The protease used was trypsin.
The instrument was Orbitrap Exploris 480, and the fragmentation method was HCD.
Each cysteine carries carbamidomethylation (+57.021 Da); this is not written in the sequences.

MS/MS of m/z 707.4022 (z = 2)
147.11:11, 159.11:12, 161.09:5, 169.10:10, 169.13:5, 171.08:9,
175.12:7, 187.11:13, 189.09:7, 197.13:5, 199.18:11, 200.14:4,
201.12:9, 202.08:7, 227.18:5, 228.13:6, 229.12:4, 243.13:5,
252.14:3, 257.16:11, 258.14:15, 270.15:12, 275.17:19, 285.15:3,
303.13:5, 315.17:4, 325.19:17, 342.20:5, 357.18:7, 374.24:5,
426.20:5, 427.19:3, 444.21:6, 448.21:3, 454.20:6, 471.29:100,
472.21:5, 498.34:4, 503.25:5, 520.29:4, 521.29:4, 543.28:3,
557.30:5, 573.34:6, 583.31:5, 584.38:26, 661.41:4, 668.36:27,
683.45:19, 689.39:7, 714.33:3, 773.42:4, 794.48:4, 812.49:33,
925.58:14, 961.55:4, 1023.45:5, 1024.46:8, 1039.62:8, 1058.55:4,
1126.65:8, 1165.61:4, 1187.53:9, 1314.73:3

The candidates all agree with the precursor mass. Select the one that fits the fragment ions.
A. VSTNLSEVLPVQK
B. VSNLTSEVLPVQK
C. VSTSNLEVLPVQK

Candidate C. b and y ion matches: 10 for A, 9 for B and 12 for C.

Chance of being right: 0.99
Marked peaks: 147.11 -> y1, 159.11 -> a2, 161.09 -> ST-CO internal, 169.10 -> b2-H2O, 169.13 -> PV-CO internal, 171.08 -> ST-H2O internal, 187.11 -> b2, 189.09 -> ST internal, 197.13 -> PV internal, 200.14 -> NL-CO internal, 201.12 -> EV-CO internal, 202.08 -> SN internal, 228.13 -> NL internal, 229.12 -> EV internal, 243.13 -> LE internal, 257.16 -> y2-H2O, 258.14 -> y2-NH3, 270.15 -> b3-H2O, 275.17 -> y2, 303.13 -> TSN internal, 315.17 -> SNL internal, 325.19 -> PVQ internal, 342.20 -> LEV internal, 357.18 -> b4-H2O, 374.24 -> y3, 444.21 -> SNLE internal, 471.29 -> y4, 472.21 -> b5-NH3, 584.38 -> y5, 683.45 -> y6, 714.33 -> b7-NH3, 794.48 -> y7-H2O, 812.49 -> y7, 925.58 -> y8, 1039.62 -> y9, 1126.65 -> y10, 1314.73 -> y12